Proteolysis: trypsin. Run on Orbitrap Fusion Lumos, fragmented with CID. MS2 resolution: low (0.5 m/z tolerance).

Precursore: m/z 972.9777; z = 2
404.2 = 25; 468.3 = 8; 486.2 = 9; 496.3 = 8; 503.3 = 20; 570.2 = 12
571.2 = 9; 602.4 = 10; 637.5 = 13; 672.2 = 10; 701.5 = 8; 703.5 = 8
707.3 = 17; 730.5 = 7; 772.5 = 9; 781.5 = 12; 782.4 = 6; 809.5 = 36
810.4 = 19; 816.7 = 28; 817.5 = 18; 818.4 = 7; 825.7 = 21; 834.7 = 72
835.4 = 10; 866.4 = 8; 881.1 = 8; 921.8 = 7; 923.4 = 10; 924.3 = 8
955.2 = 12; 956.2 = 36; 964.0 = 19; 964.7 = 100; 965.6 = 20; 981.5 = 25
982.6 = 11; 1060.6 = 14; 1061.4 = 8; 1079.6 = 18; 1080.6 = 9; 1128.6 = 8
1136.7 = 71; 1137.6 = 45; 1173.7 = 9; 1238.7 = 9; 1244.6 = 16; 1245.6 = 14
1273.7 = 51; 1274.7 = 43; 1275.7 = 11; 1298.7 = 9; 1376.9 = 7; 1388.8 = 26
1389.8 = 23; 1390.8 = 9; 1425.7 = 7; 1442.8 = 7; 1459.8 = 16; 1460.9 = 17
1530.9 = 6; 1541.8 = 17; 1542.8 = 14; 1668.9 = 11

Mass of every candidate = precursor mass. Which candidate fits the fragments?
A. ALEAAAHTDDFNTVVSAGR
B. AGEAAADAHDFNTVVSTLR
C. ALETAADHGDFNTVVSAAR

Choice C, ALETAADHGDFNTVVSAAR. Matching the b and y ions to the spectrum gives 2 for A, 0 for B and 24 for C.

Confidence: confident
Fragment annotation:
ion	m/z
y4	404.2
b5-H2O	468.3
b5	486.2
y5	503.3
y6	602.4
y12(2+)	637.5
y7	703.5
y14(2+)	730.5
a8	781.5
b8	809.5
b8 M+1	810.4
y16(2+)	816.7
b9	866.4
y17(2+)	881.1
parent-H2O(2+)	964.0
b10	981.5
b10 M+1	982.6
y10	1079.6
y10 M+1	1080.6
b11	1128.6
y11	1136.7
y11 M+1	1137.6
y12	1273.7
y12 M+1	1274.7
y13	1388.8
y13 M+1	1389.8
b14-NH3	1425.7
y14	1459.8
y14 M+1	1460.9
y15	1530.9
b15	1541.8
b15 M+1	1542.8